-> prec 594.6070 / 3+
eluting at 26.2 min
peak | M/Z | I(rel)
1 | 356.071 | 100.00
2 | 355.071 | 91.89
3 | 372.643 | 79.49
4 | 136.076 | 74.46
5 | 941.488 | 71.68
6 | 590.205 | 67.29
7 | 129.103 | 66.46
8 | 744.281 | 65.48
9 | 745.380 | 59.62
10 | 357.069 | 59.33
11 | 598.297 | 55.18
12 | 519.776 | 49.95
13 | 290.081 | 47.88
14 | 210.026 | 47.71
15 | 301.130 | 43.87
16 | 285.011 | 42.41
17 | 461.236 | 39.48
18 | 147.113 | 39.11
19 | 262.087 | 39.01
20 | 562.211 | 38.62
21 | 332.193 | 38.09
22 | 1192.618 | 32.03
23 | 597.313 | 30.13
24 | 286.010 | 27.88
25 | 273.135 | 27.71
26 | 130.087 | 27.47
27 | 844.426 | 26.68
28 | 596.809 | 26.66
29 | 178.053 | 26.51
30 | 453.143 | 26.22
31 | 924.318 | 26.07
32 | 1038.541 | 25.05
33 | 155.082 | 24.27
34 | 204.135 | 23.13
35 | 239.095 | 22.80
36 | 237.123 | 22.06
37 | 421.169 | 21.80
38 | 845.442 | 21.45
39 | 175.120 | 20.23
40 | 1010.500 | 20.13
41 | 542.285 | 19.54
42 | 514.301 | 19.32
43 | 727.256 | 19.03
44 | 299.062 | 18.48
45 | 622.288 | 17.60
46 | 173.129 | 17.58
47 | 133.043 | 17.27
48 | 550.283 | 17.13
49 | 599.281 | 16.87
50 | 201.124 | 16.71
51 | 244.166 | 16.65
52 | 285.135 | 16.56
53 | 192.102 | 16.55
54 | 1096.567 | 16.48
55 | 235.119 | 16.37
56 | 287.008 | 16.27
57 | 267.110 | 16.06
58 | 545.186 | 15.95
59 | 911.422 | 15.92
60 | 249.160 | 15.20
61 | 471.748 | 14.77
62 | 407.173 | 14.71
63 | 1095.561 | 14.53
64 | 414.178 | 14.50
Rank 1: C[+57.0215]EYHPGPPVFHEGQK
Confidence: 99%
PTMs: carbamidomethylation on C1 | Chemical formula: C80H112N22O23S | Precursor mass error: +0.0 ppm | Backbone bonds with an ion: 11 of 14 | Source protein: CORD and CS domain-containing protein (FUG_LOCUS257655, A0A2H3GCF7) | Protein positions: 21-35
Interpreted peaks:
372.643 → b6++
136.076 → imm. Y
941.488 → y8
590.205 → b4
129.103 → y1-H2O
744.281 → b6
598.297 → y5
519.776 → y9++
290.081 → b2
301.130 → int YH
461.236 → y4
147.113 → y1
262.087 → a2
562.211 → a4
332.193 → y3
1192.618 → y11
597.313 → y11++ isotope
273.135 → int YH-CO
130.087 → y1-NH3
844.426 → y7
596.809 → y11++
453.143 → b3
1038.541 → y9
155.082 → int PG
421.169 → b7++
133.043 → a1
285.135 → int FH
1096.567 → y10 isotope
235.119 → int HP
267.110 → int HE
1095.561 → y10
414.178 → int FHE

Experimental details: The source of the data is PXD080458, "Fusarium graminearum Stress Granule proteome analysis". This sample is of Fusarium graminearum origin. Stress granule-enriched fraction separated by SDS-PAGE; bands excised and trypsin digested; EASY-nLC-1000 with PepMap C18, 90 min gradient; Q Exactive, positive mode, data-dependent top-10 HCD. Recorded for this sample: extract: stress granule-enriched fraction. Digestion enzyme: trypsin. Instrument | Q Exactive.